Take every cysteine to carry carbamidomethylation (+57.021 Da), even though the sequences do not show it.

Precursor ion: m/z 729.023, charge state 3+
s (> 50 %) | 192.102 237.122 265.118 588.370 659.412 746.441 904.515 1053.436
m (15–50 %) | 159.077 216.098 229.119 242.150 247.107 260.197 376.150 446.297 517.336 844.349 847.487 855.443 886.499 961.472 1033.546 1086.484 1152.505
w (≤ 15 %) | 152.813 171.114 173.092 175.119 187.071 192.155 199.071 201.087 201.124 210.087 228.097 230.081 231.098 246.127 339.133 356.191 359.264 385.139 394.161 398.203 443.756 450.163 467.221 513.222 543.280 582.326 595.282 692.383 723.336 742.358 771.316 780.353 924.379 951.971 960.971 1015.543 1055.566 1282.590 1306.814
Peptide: YTEESKADEVEGTSAAASVIK
Estimated confidence: 99%
Modifications: none
Formula: C92H149N23O38
Monoisotopic mass: 2184.0434 Da
Explained intensity: 68%
Backbone bonds with an ion: 13 of 20
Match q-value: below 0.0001
Protein match: UDP-glucose:glycoprotein glucosyltransferase 1 (TRIADDRAFT_52234, B3RM47)
Order not shown by the fragments: Y1-T2, E4-E9, I20-K21
Ion assignments: 260.20: y2, 359.26: y3, 446.30: y4, 517.34: y5, 588.37: y6, 659.41: y7, 746.44: y8, 847.49: y9, 904.52: y10, 1033.55: y11, 960.97: y19^2+, 265.12: b2, 394.16: b3, 1053.44: b9, 1152.51: b10, 886.50: y10-H2O, 443.76: y10-H2O^2+, 1015.54: y11-H2O, 951.97: y19-H2O^2+, 247.11: b2-H2O, 376.15: b3-H2O, 237.12: a2, 723.34: precursor-NH3^3+, 159.08: internal GT, 187.07: internal AD, 201.12: internal EV-CO, 229.12: internal EV, 231.10: internal TE, 961.47: y19^2+ iso1

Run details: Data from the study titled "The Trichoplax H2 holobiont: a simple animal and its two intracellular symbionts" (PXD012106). The analysed material came from Trichoplax sp. H2. Sample conditions: material: whole animals. Peptides were produced with trypsin as the protease. Mass spectrometer Q Exactive, fragmentation HCD.